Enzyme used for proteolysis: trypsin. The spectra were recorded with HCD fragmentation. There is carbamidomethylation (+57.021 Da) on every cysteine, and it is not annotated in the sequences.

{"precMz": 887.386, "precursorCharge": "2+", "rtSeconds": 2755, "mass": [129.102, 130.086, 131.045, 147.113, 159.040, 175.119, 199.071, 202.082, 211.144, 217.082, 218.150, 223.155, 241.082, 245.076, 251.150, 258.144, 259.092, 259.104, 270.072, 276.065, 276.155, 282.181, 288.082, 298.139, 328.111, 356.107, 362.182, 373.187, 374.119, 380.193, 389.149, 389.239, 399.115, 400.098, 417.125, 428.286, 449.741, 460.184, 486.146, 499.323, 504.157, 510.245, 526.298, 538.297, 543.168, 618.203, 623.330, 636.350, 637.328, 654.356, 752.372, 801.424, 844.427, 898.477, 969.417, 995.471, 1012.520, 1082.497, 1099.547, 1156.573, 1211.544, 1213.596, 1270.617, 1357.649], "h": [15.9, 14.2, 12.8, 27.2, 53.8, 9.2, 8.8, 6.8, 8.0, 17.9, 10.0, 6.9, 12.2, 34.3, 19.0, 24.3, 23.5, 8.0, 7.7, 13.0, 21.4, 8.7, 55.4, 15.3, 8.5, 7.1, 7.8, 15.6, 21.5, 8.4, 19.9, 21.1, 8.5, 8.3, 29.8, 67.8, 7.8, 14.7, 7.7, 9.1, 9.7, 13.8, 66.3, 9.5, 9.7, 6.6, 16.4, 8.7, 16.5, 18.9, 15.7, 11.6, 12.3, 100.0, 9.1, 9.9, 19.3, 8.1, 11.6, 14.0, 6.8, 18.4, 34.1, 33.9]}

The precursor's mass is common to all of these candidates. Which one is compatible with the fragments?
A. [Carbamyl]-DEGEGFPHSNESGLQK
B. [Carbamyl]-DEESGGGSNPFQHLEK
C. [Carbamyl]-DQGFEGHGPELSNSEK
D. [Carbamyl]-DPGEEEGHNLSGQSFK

B = [Carbamyl]-DEESGGGSNPFQHLEK. Matched b and y ions by option: 3 for A, 18 for B, 3 for C and 2 for D.

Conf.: very high
Peaks accounted for: 129.102 y1-H2O | 130.086 y1-NH3 | 131.045 a1 | 147.113 y1 | 159.040 b1 | 199.071 int ES-H2O | 202.082 int SN | 217.082 int ES | 223.155 int HL-CO | 241.082 int EE-H2O | 251.150 int HL | 258.144 y2-H2O | 259.092 int EE | 259.104 int GSN | 270.072 b2-H2O | 276.155 y2 | 288.082 b2 | 362.182 int HLE-H2O | 373.187 int PFQ | 380.193 int HLE | 389.239 y3 | 399.115 b3-H2O | 417.125 b3 | 486.146 b4-H2O | 504.157 b4 | 510.245 int PFQH | 526.298 y4 | 543.168 b5-H2O | 618.203 b6 | 623.330 int PFQHL | 636.350 y5-H2O | 637.328 y5-NH3 | 654.356 y5 | 752.372 int PFQHLE | 801.424 y6 | 898.477 y7 | 1012.520 y8 | 1099.547 y9 | 1156.573 y10 | 1213.596 y11 | 1270.617 y12 | 1357.649 y13